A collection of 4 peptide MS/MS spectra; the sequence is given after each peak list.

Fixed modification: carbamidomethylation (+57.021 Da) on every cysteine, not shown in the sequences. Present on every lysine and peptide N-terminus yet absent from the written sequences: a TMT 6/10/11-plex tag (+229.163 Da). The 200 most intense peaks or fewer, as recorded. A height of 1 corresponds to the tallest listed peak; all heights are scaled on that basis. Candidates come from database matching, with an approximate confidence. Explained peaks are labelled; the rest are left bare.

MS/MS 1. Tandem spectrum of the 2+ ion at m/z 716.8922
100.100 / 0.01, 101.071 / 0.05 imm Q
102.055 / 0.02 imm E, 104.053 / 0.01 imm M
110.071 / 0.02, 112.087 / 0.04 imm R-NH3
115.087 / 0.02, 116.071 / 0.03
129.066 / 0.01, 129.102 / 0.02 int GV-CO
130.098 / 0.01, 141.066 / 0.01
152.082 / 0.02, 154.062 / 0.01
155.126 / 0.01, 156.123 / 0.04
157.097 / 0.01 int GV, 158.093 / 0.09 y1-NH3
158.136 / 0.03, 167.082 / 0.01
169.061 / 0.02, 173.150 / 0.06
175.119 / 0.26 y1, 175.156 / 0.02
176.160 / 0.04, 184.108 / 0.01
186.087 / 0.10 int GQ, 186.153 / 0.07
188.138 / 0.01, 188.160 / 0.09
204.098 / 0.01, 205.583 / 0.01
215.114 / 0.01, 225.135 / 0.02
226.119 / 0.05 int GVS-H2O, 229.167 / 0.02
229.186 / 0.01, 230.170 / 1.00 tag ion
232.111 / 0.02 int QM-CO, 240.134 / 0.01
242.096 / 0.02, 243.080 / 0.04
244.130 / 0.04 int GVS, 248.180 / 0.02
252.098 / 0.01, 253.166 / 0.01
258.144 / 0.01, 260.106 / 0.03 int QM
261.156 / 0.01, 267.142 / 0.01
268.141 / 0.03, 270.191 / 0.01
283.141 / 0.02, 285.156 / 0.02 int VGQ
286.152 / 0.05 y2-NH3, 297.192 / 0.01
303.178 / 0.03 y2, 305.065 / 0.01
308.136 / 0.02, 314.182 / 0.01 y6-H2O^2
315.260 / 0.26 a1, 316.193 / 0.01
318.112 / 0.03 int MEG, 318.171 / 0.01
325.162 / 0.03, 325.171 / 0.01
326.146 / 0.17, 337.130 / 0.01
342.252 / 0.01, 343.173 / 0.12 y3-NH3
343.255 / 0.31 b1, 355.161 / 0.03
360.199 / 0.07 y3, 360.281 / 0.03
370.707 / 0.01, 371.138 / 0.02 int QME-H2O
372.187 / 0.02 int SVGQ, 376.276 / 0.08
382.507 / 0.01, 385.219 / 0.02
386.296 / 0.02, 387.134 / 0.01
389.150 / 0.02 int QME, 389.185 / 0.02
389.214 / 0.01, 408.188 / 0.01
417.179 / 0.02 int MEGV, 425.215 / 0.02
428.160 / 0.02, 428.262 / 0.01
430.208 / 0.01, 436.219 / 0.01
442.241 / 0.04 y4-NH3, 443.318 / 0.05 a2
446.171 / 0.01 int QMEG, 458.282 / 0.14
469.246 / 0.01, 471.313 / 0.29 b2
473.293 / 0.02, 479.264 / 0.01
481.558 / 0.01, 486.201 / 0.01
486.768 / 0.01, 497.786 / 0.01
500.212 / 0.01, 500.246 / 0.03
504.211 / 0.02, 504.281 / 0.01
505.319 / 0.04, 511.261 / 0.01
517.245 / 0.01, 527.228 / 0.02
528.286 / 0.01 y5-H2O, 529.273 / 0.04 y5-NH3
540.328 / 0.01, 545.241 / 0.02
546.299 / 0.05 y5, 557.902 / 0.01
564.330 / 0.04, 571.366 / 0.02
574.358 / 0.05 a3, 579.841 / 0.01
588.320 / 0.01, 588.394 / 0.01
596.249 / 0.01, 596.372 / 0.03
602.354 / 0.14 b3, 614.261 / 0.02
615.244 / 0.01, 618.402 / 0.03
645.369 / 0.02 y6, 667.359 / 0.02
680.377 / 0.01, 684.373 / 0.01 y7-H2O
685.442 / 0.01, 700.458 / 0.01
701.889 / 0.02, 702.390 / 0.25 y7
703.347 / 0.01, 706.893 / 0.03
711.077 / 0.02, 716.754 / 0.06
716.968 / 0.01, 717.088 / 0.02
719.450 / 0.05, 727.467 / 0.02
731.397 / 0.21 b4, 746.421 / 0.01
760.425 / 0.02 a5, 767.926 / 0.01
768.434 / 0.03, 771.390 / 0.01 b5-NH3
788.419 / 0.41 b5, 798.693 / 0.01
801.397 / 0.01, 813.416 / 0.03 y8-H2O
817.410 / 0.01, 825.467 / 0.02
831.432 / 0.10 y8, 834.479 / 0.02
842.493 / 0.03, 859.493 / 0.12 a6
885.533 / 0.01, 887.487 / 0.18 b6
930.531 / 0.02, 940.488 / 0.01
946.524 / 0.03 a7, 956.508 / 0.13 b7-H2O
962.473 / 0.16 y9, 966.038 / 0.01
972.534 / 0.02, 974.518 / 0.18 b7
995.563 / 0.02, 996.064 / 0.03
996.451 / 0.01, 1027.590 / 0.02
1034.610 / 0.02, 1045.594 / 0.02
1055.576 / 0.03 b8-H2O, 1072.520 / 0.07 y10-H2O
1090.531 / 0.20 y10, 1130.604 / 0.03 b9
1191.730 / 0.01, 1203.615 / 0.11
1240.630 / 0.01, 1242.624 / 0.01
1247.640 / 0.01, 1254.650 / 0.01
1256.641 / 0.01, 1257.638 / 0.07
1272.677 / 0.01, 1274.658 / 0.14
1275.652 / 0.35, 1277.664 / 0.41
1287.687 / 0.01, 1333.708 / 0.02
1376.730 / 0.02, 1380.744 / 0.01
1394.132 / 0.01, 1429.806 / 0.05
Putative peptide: LQMEGVSVGQR
Probability: 99%
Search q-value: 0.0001
Source protein: Tetratricopeptide repeat protein 38 (TTC38, Q5R3I4)
Protein's organism: Homo sapiens
Residues the ladder does not order: none

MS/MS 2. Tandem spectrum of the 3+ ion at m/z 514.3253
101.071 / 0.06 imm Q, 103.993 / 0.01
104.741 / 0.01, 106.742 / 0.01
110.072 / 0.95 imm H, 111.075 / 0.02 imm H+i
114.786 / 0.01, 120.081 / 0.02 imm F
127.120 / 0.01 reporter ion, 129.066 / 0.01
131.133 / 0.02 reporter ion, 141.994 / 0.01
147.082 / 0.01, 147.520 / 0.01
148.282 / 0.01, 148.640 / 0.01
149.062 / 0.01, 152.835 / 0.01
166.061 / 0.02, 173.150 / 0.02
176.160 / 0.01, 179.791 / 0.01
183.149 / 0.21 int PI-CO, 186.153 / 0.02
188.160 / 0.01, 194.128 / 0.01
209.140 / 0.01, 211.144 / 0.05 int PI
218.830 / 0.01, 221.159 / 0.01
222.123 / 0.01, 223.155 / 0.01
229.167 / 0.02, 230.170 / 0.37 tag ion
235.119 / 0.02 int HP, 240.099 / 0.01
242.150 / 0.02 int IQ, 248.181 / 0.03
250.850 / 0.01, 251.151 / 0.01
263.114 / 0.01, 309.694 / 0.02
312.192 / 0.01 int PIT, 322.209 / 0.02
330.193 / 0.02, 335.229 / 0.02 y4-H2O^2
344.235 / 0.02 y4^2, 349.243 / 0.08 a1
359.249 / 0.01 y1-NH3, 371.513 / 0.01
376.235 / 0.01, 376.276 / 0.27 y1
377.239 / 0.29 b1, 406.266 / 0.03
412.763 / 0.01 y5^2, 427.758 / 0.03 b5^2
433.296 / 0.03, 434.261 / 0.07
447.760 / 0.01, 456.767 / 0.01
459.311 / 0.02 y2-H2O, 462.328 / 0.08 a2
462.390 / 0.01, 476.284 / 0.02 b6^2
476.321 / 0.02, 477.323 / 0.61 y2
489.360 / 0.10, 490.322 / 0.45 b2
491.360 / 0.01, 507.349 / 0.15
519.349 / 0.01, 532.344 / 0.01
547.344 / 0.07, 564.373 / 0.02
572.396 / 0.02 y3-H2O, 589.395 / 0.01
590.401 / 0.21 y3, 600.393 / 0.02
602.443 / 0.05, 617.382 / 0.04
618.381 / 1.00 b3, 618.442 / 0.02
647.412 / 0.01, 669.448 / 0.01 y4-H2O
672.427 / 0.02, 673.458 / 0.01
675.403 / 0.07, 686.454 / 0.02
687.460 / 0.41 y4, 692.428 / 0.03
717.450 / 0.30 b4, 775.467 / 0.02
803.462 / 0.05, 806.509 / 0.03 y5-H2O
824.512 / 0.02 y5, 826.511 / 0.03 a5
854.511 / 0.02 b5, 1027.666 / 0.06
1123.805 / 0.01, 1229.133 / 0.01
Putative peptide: FIQVHPITK
Probability: 99%
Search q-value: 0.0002
Source protein: RNA-binding protein 12 (RBM12, Q9NTZ6)
Protein's organism: Homo sapiens
Residues the ladder does not order: none

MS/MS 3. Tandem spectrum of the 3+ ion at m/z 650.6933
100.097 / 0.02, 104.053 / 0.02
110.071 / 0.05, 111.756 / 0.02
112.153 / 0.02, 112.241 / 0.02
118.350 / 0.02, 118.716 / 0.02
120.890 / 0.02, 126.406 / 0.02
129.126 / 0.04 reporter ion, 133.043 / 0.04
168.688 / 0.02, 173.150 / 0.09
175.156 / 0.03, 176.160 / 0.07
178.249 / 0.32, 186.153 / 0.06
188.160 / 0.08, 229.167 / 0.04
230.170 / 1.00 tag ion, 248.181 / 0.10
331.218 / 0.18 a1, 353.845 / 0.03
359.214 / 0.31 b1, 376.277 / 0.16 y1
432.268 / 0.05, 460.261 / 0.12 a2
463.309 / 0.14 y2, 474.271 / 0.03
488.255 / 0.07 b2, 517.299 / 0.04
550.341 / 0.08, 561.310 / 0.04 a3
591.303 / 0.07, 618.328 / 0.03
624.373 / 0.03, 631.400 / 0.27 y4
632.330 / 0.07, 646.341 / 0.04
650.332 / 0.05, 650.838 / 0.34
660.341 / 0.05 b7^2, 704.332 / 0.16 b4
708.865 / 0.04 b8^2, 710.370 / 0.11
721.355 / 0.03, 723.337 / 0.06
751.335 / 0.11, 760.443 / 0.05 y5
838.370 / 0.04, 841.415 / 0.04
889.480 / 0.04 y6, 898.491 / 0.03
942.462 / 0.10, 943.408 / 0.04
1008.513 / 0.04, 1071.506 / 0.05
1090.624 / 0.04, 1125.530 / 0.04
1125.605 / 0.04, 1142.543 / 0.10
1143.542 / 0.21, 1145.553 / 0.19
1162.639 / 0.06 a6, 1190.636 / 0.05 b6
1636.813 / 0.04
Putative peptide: EETDKEEPASK
Probability: 99%
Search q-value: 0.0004
Source protein: Lupus La protein (SSB, P05455)
Protein's organism: Homo sapiens
Residues the ladder does not order: T3-D4

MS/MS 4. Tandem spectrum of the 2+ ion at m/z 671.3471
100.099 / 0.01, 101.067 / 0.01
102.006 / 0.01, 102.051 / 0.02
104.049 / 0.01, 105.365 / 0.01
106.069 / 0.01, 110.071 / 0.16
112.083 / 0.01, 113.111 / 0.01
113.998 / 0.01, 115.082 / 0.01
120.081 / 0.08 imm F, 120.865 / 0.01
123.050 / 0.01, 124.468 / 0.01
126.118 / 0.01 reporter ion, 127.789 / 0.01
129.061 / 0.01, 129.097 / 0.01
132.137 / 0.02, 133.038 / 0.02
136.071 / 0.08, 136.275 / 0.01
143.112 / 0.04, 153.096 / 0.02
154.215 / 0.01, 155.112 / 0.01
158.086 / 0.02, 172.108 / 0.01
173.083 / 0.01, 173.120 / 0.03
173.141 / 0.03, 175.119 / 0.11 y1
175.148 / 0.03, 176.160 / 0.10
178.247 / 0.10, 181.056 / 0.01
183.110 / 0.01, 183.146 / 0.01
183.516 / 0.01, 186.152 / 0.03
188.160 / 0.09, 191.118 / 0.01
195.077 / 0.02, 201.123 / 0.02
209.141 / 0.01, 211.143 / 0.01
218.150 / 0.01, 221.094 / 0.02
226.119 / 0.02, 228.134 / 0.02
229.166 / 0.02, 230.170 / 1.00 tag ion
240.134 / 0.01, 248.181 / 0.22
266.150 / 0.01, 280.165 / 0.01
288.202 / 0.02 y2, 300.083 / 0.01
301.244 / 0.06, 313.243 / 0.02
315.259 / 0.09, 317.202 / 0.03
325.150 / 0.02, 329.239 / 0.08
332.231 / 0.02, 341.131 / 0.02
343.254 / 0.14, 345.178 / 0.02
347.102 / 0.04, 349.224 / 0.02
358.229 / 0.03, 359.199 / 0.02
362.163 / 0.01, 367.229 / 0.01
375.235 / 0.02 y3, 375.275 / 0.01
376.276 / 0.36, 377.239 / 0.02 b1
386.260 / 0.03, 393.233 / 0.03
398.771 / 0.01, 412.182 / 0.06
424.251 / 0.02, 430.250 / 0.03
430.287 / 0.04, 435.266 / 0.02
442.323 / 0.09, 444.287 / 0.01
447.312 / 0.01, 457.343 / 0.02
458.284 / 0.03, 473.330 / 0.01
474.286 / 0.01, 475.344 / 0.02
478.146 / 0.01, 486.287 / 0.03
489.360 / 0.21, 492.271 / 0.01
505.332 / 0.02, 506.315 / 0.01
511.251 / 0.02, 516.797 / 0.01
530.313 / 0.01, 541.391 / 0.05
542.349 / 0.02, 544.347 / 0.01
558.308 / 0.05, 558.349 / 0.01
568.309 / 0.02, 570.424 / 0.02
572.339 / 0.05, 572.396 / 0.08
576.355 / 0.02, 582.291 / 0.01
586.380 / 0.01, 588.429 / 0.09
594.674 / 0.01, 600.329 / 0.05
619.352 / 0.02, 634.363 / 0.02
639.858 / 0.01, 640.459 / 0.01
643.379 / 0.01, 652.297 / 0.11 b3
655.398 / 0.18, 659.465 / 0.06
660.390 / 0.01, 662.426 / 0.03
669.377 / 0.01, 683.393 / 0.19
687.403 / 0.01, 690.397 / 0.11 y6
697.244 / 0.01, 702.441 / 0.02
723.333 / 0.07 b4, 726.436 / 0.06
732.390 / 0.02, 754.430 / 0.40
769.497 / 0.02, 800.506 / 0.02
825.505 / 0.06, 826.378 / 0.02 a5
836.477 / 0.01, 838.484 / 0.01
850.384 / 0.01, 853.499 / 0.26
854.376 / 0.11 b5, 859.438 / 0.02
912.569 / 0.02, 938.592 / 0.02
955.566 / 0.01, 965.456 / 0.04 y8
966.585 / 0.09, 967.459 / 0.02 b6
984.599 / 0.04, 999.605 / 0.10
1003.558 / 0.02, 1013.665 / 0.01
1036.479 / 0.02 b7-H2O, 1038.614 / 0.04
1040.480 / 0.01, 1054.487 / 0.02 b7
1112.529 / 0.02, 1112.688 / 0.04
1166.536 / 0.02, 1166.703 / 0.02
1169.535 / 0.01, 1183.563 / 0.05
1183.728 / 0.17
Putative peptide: FCDAMISIR
Probability: 90%
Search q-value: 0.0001
Source protein: Glycine dehydrogenase (decarboxylating), mitochondrial (GLDC, P23378)
Protein's organism: Homo sapiens
Residues the ladder does not order: C2-D3

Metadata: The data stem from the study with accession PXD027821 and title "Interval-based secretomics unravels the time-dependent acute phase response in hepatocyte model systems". Organism: Homo sapiens. Secretomes dried, processed by SP3, digested with trypsin/LysC, TMT-labelled, pooled, high-pH reversed-phase fractionated into 8 fractions; nanoLC C18 50 cm, DDA on Q Exactive Plus or Orbitrap Fusion Lumos. Protease: trypsin.